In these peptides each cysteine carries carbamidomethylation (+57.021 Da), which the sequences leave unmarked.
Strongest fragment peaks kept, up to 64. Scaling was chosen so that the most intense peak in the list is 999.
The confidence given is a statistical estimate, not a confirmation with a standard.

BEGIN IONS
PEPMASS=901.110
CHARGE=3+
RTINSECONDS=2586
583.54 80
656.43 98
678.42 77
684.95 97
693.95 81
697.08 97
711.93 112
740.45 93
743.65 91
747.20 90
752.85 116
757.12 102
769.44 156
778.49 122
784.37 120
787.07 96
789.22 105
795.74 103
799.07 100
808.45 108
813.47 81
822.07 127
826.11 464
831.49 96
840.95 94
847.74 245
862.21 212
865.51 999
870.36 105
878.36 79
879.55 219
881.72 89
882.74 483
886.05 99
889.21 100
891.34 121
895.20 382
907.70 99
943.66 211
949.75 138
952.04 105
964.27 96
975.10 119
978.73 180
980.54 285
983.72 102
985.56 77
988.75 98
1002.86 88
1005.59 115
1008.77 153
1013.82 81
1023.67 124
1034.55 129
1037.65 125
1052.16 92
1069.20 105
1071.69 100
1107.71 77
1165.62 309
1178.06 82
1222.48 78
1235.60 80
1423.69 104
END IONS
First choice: AASRQAASYQTSSNLGKTTCVLCAR
Estimated confidence: 90%
Mods: only the fixed ones | Monoisotopic mass: 2700.3072 Da | Explained intensity: 23% | Backbone bonds with an ion: 9 of 24 | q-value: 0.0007 | From protein: Myomesin-2 (MYOM2, A0A6J0SPQ0) | Protein positions: 37-61 | Neutral mass: 2700.308 Da
Fragment annotation: y(10)++ = 583.54, b(7) = 656.43, y(12)++ = 697.08, y(13)++ = 740.45, y(6) = 778.49, y(7) = 879.55, precursor-H2O+++ = 895.20, y(8) = 980.54, y(18)++ = 1023.67, b(10) = 1034.55, a(11) = 1107.71, y(10) = 1165.62, b(12) = 1222.48, b(14) = 1423.69

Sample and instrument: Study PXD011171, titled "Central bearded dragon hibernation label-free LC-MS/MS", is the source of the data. Derived from Pogona vitticeps. The proteins underwent trypsin digestion. The instrument used was Orbitrap Fusion Lumos. Fragment tolerance: 0.5 m/z.